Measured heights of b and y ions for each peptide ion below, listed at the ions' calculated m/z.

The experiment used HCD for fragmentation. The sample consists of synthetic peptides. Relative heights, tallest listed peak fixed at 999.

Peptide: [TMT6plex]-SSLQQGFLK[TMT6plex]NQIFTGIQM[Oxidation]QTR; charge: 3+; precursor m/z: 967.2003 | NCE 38
> 175.119 670 y1
> 276.167 182 y2
> 317.202 534 b1
> 340.163 34 y5^2
> 404.225 863 y3
> 517.318 613 b3
> 551.261 23 y4
> 645.377 693 b4
> 679.319 79 y5
> 724.437 647 b9^2
> 773.435 443 b5
> 781.459 624 b10^2
> 830.457 340 b6
> 845.488 999 b11^2
> 849.425 57 y7
> 902.030 522 b12^2
> 905.496 57 y13^2
> 950.472 125 y8
> 975.564 284 b13^2
> 977.525 375 b7
> 1026.088 182 b14^2
> 1035.572 45 y15^2
> 1054.599 307 b15^2
> 1090.609 182 b8
> 1097.541 114 y9
> 1111.141 159 b16^2
> 1128.112 23 y17^2
> 1175.170 102 b17^2
> 1210.625 34 y10
> 1292.199 34 y20^2
> 1338.683 34 y11
> 1363.241 23 b20^2
> 1452.726 45 y12

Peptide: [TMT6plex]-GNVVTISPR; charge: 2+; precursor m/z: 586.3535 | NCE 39
> 175.119 577 y1
> 272.172 666 y2
> 287.192 289 b1
> 359.204 244 y3
> 401.235 621 b2
> 500.303 999 b3
> 573.336 244 y5
> 599.371 755 b4
> 672.404 289 y6
> 700.419 932 b5
> 771.472 111 y7
> 813.503 266 b6
> 885.515 133 y8
> 900.535 289 b7

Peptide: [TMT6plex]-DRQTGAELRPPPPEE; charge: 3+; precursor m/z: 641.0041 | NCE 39
> 148.060 313 y1
> 251.153 235 b2^2
> 315.182 39 b3^2
> 345.197 411 b1
> 374.156 255 y3
> 394.217 59 b5^2
> 429.735 196 b6^2
> 471.209 548 y4
> 494.256 999 b7^2
> 501.298 118 b2
> 550.799 215 b8^2
> 568.261 157 y5
> 628.849 176 b9^2
> 629.357 157 b3
> 665.314 215 y6
> 788.908 39 y14^2
> 821.415 78 y7
> 934.499 98 y8
> 987.506 59 b7
> 1063.542 59 y9
> 1100.590 39 b8
> 1134.579 39 y10
> 1191.600 59 y11

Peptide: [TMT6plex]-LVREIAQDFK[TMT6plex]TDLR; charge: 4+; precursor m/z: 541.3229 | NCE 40
> 175.119 170 y1
> 288.203 999 y2
> 299.716 50 b3^2
> 343.254 50 b1
> 364.237 40 b4^2
> 420.779 20 b5^2
> 442.323 60 b2
> 456.297 30 b6^2
> 504.278 10 y4
> 504.806 80 y6^2
> 520.327 40 b7^2
> 553.671 50 b10^3
> 562.319 20 y7^2
> 577.840 220 b8^2
> 587.354 20 b11^3
> 625.696 709 b12^3
> 651.374 10 b9^2
> 661.867 60 y9^2
> 663.391 40 b13^3
> 718.409 30 y10^2
> 782.930 20 y11^2
> 860.981 80 y12^2
> 1154.673 10 b8

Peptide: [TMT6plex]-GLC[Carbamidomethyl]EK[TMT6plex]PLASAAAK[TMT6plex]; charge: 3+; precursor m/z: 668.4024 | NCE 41
> 287.192 480 b1
> 376.276 899 y1
> 400.276 370 b2
> 447.313 719 y2
> 518.350 679 y3
> 523.807 869 b5^2
> 560.306 390 b3
> 572.333 240 b6^2
> 589.387 450 y4
> 628.875 629 b7^2
> 657.929 290 y9^2
> 664.394 480 b8^2
> 676.419 879 y5
> 689.349 719 b4
> 707.910 450 b9^2
> 722.450 40 y10^2
> 743.429 380 b10^2
> 747.456 599 y6
> 778.947 320 b11^2
> 802.466 250 y11^2
> 814.466 70 b12^2
> 860.540 200 y7
> 957.593 999 y8
> 1046.607 160 b5
> 1143.660 40 b6
> 1256.744 40 b7

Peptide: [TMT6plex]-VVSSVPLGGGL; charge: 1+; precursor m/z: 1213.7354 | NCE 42
> 132.102 30 y1
> 189.123 60 y2
> 246.145 20 y3
> 303.166 40 y4
> 329.239 999 b1
> 416.250 20 y5
> 428.307 559 b2
> 513.303 50 y6
> 515.339 769 b3
> 602.371 519 b4
> 701.440 50 b5

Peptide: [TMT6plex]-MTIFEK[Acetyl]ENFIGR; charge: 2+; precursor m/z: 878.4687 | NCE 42
> 175.119 719 y1
> 232.140 330 y2
> 345.224 210 y3
> 361.211 999 b1
> 462.258 999 b2
> 492.293 190 y4
> 511.283 20 b6^2
> 575.342 509 b3
> 606.336 370 y5
> 706.360 20 b9^2
> 722.411 300 b4
> 735.378 80 y6
> 791.413 10 b11^2
> 851.453 360 b5
> 905.484 230 y7
> 1021.559 120 b6
> 1034.526 80 y8
> 1150.602 80 b7
> 1181.595 130 y9
> 1264.645 60 b8
> 1294.679 70 y10
> 1395.727 90 y11
> 1581.818 20 b11

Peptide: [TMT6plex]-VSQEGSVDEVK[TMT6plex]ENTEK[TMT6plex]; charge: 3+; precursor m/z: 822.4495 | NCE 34
> 329.239 669 b1
> 376.276 450 y1
> 416.271 190 b2
> 505.318 120 y2
> 544.329 140 b3
> 603.858 250 y6^2
> 606.366 150 y3
> 653.393 360 y7^2
> 673.372 250 b4
> 717.914 999 y8^2
> 720.409 300 y4
> 730.393 60 b5
> 775.427 170 y9^2
> 808.948 320 b11^2
> 817.425 350 b6
> 824.962 70 y10^2
> 849.452 220 y5
> 868.478 50 y11^2
> 873.470 190 b12^2
> 896.988 320 y12^2
> 916.494 90 b7
> 930.491 90 b13^2
> 961.510 130 y13^2
> 981.015 30 b14^2
> 1025.539 70 y14^2
> 1031.521 400 b8
> 1045.536 140 b15^2
> 1069.055 470 y15^2
> 1160.563 90 b9
> 1206.709 50 y6
> 1259.632 50 b10

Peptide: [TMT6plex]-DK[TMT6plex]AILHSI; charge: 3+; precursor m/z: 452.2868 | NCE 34
> 110.071 559 imm(H)
> 132.102 50 y1
> 219.134 120 y2
> 345.197 20 b1
> 351.731 20 b2^2
> 356.193 30 y3
> 387.250 160 b3^2
> 443.792 709 b4^2
> 500.334 999 b5^2
> 568.863 50 b6^2
> 886.576 20 b4
> 999.660 20 b5

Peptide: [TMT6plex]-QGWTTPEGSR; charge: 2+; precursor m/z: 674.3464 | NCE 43
> 175.119 959 y1
> 262.151 70 y2
> 319.172 999 y3
> 358.229 659 b1
> 415.250 480 b2
> 448.215 50 y4
> 467.225 50 y8^2
> 545.268 450 y5
> 601.330 430 b3
> 646.315 150 y6
> 702.377 370 b4
> 747.363 160 y7
> 803.425 300 b5
> 933.442 60 y8
> 990.464 260 y9
> 1029.520 30 b7

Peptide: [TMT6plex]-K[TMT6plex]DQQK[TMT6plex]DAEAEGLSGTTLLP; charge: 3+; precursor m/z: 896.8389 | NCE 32
> 116.071 999 y1
> 229.155 583 y2
> 351.731 583 b2^2
> 587.428 250 b1
> 702.455 250 b2
> 715.932 999 b6^2
> 751.451 166 b7^2
> 815.972 500 b8^2
> 851.491 416 b9^2
> 916.012 583 b10^2
> 944.523 500 b11^2
> 1001.065 749 b12^2
> 1044.581 416 b13^2
> 1073.091 250 b14^2
> 1123.615 333 b15^2
> 1174.139 832 b16^2
> 1230.681 500 b17^2

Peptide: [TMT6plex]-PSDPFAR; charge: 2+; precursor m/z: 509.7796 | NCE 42
> 175.119 310 y1
> 246.156 40 y2
> 393.224 10 y3
> 414.255 70 b2
> 490.277 999 y4
> 529.282 569 b3
> 626.335 50 b4
> 773.403 30 b5